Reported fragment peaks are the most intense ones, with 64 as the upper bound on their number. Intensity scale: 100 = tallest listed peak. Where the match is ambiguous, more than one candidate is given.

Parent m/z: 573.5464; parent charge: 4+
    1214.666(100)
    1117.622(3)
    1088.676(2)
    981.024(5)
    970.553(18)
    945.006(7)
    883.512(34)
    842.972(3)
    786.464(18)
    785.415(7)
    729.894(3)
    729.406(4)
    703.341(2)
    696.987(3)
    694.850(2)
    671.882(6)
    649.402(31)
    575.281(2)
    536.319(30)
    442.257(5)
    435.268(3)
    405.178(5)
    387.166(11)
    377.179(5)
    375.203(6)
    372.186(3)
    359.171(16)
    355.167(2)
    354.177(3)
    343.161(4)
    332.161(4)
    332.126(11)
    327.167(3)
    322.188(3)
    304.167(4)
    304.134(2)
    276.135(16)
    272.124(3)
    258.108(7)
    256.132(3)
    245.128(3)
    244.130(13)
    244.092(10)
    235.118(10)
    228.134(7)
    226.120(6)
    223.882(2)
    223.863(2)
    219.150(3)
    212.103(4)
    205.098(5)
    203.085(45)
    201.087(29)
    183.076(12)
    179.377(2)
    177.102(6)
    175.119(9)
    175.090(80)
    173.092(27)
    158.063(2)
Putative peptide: MAEAGFVQDKPFSPHLTIFR
Confidence: 99%
Modified residues: none
Formula: C106H159N27O28S
Monoisotopic mass: 2290.1569 Da
Backbone bonds with an ion: 16 of 19
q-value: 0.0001
Protein match: RNA 2',3'-cyclic phosphodiesterase (NVIE_2576, A0A060HTK6)
Position in protein: 112-131
Organism: Nitrososphaera viennensis
What each peak is: 175.119 [y1]; 322.188 [y2]; 435.268 [y3]; 536.319 [y4]; 649.402 [y5]; 786.464 [y6]; 883.512 [y7]; 442.257 [y7^2]; 970.553 [y8]; 1117.622 [y9]; 1214.666 [y10]; 671.882 [y11^2]; 729.406 [y12^2]; 842.972 [y14^2]; 945.006 [y16^2]; 203.085 [b2]; 332.126 [b3]; 175.090 [a2]; 304.134 [a3]; 173.092 [int(AE-CO)]; 177.102 [int(GF-CO)]; 183.076 [int(AE-H2O)]; 201.087 [int(AE)]; 205.098 [int(GF)]; 228.134 [int(VQ)]; 235.118 [int(PH)]; 244.092 [int(QD)]; 244.130 [int(DK)]; 245.128 [int(PF)]; 258.108 [int(EAG)]; 272.124 [int(AEA)]; 276.135 [int(AGF)]; 304.167 [int(GFV)]; 332.161 [int(PFS)]; 343.161 [int(VQD)]; 372.186 [int(QDK)]; 375.203 [int(FVQ)]; 405.178 [int(EAGF)]

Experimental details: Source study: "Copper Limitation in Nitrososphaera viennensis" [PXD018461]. Origin (species): Nitrososphaera viennensis EN76. Conditions of this sample: strain: EN76; material: cells; treatment: copper limitation (TETA chelator); time: 13 days; extract: TRIzol protein extract. Enzymatic digestion was performed using trypsin. Instrument of acquisition: Q Exactive Plus. Fragments with a clear isotope pattern were recalculated as singly charged ions.